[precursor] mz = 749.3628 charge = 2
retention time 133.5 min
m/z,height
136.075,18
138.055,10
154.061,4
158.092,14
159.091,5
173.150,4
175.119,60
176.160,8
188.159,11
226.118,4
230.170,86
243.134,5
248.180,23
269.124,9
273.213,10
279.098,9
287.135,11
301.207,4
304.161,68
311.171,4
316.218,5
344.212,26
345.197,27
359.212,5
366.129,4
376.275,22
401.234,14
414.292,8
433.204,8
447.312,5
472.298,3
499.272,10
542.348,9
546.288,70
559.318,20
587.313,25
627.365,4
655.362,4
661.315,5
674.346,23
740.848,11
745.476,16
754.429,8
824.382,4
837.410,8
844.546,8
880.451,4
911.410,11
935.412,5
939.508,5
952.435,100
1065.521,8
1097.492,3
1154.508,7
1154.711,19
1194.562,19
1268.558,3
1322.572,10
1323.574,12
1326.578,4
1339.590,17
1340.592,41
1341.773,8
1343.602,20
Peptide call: [TMT6plex]-NGWSYDIEER
Chance of being right: 0.99
Modifications: a TMT 6/10/11-plex tag on the N-terminus
Elemental formula: C63[13C]4H97N16[15N]O22
Calculated monoisotopic mass: 1496.7099 Da
Cleavages seen: 9 of 9
Source protein: NADH dehydrogenase [ubiquinone] iron-sulfur protein 4, mitochondrial (NDUFS4, O43181)
Location: 141-150
Observed mass: 1496.711 Da
Fragment matches: 175.119 = y1, 304.161 = y2, 433.204 = y3, 546.288 = y4, 661.315 = y5, 824.382 = y6, 911.410 = y7, 1097.492 = y8, 1154.508 = y9, 344.212 = b1, 401.234 = b2, 587.313 = b3, 674.346 = b4, 837.410 = b5, 952.435 = b6, 1065.521 = b7, 1194.562 = b8, 158.092 = y1-NH3, 287.135 = y2-NH3, 935.412 = b6-NH3, 316.218 = a1, 559.318 = a3, 740.848 = prec-NH3^2+, 243.134 = internal-IE, 279.098 = internal-YD, 366.129 = internal-SYD, 136.075 = immonium Y, 159.091 = immonium W, 230.170 = whole tag

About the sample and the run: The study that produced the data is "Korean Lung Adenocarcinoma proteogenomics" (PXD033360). The sample comes from Homo sapiens. Experimental condition: material: lung tissue; clinical group: never-smoker lung adenocarcinoma without EGFR or ALK alteration; extract: tryptic peptides, high-pH reversed-phase fraction, global proteome; fraction: 23. Proteins were cut into peptides with trypsin. Peptides were fragmented with HCD and the spectra were recorded on Q Exactive.